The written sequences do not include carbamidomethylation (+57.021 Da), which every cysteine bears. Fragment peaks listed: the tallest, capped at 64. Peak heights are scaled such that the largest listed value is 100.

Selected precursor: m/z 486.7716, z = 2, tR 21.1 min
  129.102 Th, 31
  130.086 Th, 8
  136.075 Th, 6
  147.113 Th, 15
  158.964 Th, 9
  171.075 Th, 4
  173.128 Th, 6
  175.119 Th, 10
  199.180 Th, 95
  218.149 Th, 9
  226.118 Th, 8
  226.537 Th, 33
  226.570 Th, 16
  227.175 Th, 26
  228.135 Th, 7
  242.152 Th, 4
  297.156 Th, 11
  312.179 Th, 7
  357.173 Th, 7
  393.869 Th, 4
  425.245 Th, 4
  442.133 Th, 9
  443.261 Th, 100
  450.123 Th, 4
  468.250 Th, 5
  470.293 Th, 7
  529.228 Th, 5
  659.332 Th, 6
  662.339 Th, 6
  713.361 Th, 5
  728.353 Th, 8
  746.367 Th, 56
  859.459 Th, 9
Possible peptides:
- LLSTDPGAAK: 0.99
Modifications: none
Mass error: -0.1 ppm
Intensity explained: 71%
Bonds covered: 6 of 9
Precursor neutral mass: 971.529 Da
Order not fixed by the main ion series: T4-D5, P6-A8
Assignments: y_5 443.261, a_2 199.180, y_8 746.367, y_1-H2O 129.102, b_2 227.175, y_1 147.113, internal PGAA 297.156, y_2 218.149, y_9 859.459, internal PGA 226.118, y_1-NH3 130.086, y_8-H2O 728.353, y_7 659.332

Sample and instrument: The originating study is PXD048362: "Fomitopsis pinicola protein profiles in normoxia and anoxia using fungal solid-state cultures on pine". The material is from Fomitopsis pinicola. Proteins were subjected to digestion with trypsin. Mass spectrometer used: Orbitrap Exploris 480.